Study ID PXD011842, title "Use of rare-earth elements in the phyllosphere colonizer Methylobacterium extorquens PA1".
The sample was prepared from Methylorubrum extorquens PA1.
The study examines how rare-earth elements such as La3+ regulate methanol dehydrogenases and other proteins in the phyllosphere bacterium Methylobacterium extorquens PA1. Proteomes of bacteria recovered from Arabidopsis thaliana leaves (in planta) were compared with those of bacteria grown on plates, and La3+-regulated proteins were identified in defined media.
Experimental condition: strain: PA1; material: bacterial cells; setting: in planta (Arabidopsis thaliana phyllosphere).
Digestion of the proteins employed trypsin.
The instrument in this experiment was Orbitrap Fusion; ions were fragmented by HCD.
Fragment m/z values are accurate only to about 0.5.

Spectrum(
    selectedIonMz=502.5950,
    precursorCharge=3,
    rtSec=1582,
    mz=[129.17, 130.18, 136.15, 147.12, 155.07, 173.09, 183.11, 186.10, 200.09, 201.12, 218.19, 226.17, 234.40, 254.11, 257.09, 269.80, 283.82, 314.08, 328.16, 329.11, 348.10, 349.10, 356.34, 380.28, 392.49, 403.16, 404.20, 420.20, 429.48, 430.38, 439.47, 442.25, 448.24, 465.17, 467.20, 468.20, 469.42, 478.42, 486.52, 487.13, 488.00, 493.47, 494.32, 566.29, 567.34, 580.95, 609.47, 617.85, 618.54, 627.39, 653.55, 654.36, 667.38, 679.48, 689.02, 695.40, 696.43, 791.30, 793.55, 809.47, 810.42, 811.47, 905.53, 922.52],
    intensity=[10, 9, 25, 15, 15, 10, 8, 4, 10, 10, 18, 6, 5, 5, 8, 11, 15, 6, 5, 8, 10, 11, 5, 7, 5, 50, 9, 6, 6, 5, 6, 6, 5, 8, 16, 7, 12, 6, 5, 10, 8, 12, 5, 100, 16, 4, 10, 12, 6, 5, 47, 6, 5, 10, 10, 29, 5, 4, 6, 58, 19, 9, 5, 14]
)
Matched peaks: 147.12 = y1 +K, 218.19 = y2 +A, 403.16 = y4 +GQ, 566.29 = y5 +Y, 679.48 = y6 +I, 793.55 = y7 +N, 922.52 = y8 +E, 617.85 = y11++ +GRV, 653.55 = y12++ +A, 689.02 = y13++ +A, 201.12 = b2 +EA, 329.11 = b4 +AG, 129.17 = y1-H2O, 200.09 = y2-H2O, 183.11 = b2-H2O, 254.11 = b3-H2O, 467.20 = b5-H2O, 695.40 = b7-H2O, 809.47 = b8-H2O, 173.09 = a2, 283.82 = y5++ or b6-H2O++, 136.15 = Y immonium, 404.20 = y4 M+1, 696.43 = b7-H2O M+1, 810.42 = b8-H2O M+1
Suggested sequence: EAAGRVENIYGQAK
Estimated confidence: 0.99
Modifications: none
Formula: C64H104N20O22
Theoretical neutral mass: 1504.7634 Da
Mass error: -0.2 ppm
Cleavages seen: 11 of 13
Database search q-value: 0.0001
Observed mass: 1504.763 Da
Order not shown by the fragments: R5-V6, G11-Q12